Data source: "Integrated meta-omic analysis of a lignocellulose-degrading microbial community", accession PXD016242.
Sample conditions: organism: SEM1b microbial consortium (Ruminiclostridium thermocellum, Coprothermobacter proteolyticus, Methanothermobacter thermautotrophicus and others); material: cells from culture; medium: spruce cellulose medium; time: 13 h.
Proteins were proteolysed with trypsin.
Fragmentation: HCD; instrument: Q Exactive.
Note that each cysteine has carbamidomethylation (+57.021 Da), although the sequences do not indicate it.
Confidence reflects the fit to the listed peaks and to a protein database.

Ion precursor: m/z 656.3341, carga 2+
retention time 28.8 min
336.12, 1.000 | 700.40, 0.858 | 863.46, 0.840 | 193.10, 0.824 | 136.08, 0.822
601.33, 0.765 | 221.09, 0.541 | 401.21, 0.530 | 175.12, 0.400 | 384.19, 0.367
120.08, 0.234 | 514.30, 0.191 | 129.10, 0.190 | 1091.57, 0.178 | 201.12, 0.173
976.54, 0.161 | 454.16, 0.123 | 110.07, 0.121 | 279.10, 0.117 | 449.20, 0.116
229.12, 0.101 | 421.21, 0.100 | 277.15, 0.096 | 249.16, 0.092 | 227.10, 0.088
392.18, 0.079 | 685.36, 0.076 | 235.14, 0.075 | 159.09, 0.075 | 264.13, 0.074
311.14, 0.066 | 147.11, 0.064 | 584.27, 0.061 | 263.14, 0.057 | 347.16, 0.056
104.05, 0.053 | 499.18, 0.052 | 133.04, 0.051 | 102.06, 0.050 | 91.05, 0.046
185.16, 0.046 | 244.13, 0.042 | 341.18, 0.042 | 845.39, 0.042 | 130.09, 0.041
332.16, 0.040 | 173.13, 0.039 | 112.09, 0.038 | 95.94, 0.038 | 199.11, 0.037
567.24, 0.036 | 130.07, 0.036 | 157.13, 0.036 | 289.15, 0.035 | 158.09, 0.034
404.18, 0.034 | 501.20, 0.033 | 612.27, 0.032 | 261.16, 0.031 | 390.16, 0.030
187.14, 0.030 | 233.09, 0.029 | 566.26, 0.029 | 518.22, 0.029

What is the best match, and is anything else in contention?
GYDLYVSIPER (firm)

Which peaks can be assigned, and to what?
102.06 immonium E, 112.09 immonium R-NH3, 136.08 immonium Y, 158.09 y1-NH3, 173.13 int(SI-CO), 175.12 y1, 193.10 a2, 199.11 int(PE-CO), 201.12 int(SI), 221.09 b2, 227.10 int(PE), 229.12 int(DL), 235.14 int(YV-CO), 249.16 int(LY-CO), 263.14 int(YV), 277.15 int(LY), 279.10 int(YD), 336.12 b3, 384.19 y3-NH3, 392.18 int(YDL), 401.21 y3, 421.21 a4, 449.20 b4, 514.30 y4, 584.27 a5, 601.33 y5, 612.27 b5, 700.40 y6, 863.46 y7, 976.54 y8, 1091.57 y9

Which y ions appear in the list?
y1, y3, y4, y5, y6, y7, y8 and y9.

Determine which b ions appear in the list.
b2, b3, b4 and b5.